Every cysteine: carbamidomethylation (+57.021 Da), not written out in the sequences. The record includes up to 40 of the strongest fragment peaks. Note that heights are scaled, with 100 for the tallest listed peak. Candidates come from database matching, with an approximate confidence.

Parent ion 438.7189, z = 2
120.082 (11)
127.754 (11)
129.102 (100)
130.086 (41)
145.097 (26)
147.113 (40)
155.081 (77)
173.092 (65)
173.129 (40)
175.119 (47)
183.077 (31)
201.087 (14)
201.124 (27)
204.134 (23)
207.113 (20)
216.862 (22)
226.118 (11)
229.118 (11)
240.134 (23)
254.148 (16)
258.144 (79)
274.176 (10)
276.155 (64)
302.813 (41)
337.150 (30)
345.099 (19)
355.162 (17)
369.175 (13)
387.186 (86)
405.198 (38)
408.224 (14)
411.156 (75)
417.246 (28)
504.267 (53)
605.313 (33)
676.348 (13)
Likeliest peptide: EAATVEEK (prob. 0.99)
Modified residues: none
Chemical formula: C36H61N9O16
Mass error: -0.4 ppm
Intensity explained: 59%
Bond coverage: 6 of 7
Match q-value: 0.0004
Protein: Macrodomain Ori protein (PMI3296, B4F1T7)
Position in protein: 69-76
Species: Proteus mirabilis
Precursor neutral mass: 875.423 Da
Order taken from the database: E1-A2
Peaks accounted for: 129.102 = y1-H2O, 130.086 = y1-NH3, 147.113 = y1, 173.092 = a2, 173.129 = internal TV-CO, 183.077 = b2-H2O, 201.087 = b2, 201.124 = internal TV, 229.118 = internal VE, 258.144 = y2-H2O, 276.155 = y2, 355.162 = b4-H2O, 387.186 = y3-H2O, 405.198 = y3, 504.267 = y4, 605.313 = y5, 676.348 = y6

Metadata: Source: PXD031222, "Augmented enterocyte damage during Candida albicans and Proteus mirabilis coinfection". The study's record names Candida albicans and Proteus mirabilis HI4320. Conditions of this sample: strain: HI4320; medium: KBM cell culture medium; treatment: none (unconditioned medium); time: 5 h. Digestion was done with trypsin. The instrument in this experiment was Q Exactive HF.